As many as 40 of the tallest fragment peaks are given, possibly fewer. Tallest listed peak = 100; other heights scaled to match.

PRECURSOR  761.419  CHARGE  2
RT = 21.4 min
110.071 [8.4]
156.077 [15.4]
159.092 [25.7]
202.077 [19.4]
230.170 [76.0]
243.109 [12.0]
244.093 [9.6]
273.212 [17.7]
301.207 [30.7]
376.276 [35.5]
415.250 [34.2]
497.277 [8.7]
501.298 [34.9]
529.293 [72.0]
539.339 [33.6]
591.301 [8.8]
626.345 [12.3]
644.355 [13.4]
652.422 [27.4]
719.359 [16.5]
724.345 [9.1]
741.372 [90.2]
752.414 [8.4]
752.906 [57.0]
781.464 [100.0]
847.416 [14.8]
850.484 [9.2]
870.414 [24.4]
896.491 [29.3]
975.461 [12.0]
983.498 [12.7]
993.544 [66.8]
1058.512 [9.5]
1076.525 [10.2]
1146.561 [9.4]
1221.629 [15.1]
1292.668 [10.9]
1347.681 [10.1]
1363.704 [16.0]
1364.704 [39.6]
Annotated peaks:
m/z 376.276: y1 +K(tmt)
m/z 539.339: y2 +Y
m/z 652.422: y3 +I
m/z 781.464: y4 +E
m/z 896.491: y5 +N(deam)
m/z 993.544: y6 +P
m/z 497.277: y6(2+)
m/z 1221.629: y8 +NN
m/z 301.207: b1 +(tmt)-A
m/z 415.250: b2 +N
m/z 529.293: b3 +N
m/z 626.345: b4 +P
m/z 741.372: b5 +N(deam)
m/z 870.414: b6 +E
m/z 983.498: b7 +I
m/z 1146.561: b8 +Y
m/z 724.345: b5-NH3
m/z 273.212: a1
m/z 501.298: a3
m/z 752.414: precursor-H2O(2+)
m/z 752.906: precursor-NH3(2+)
m/z 230.170: tag ion
Top hit: (tmt)-ANNPN(deam)EIYK(tmt) - 99%
Modified residues: a TMT 6/10/11-plex tag on the N-terminus, deamidation on N5 and a TMT 6/10/11-plex tag on K9 | Explained intensity: 75% | Backbone bonds with an ion: 8 of 8 | Neutral mass: 1520.823 Da | Stretches of unproven order: none

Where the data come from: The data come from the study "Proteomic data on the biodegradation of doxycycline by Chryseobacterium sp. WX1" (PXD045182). Sample organism: Chryseobacterium sp. P567. The sample: strain: WX1; material: cells; time: 24 h; medium: doxycycline degradation medium. Protease for the digest: trypsin. How were the spectra acquired? On Orbitrap Exploris 480, using HCD.